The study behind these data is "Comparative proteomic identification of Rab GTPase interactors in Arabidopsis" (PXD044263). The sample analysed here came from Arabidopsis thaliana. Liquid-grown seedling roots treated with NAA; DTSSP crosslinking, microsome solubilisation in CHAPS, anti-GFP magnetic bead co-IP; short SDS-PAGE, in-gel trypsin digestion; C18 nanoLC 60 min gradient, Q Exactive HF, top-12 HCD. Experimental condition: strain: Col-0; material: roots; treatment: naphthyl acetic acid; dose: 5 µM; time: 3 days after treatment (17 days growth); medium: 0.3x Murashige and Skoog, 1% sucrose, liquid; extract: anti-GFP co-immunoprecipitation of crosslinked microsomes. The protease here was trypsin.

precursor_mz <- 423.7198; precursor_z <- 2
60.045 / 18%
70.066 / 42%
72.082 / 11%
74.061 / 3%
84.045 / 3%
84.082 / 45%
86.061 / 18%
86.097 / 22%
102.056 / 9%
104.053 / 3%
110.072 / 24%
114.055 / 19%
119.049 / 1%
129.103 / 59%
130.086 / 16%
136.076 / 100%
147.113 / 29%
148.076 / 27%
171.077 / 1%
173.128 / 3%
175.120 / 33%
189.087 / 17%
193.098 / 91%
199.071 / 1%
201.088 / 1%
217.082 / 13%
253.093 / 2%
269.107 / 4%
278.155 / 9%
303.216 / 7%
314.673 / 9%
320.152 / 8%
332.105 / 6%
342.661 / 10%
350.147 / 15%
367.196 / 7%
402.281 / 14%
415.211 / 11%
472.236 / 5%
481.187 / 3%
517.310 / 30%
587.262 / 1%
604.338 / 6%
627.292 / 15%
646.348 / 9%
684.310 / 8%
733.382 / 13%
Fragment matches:
60.045 immonium S
72.082 immonium V
84.045 immonium E-H2O
84.082 immonium K-NH3
86.061 a1
102.056 immonium E
114.055 b1
175.120 y1
201.088 b2
303.216 y2
314.673 y5-H2O++
367.196 y6++
402.281 y3
415.211 parent-NH3++
517.310 y4
646.348 y5
733.382 y6
ID: (ac)-ASEDVKR
Est. probability: 99%
Modifications: acetylation on the N-terminus; Theoretical neutral mass: 845.4243 Da; Mass error: +0.9 ppm; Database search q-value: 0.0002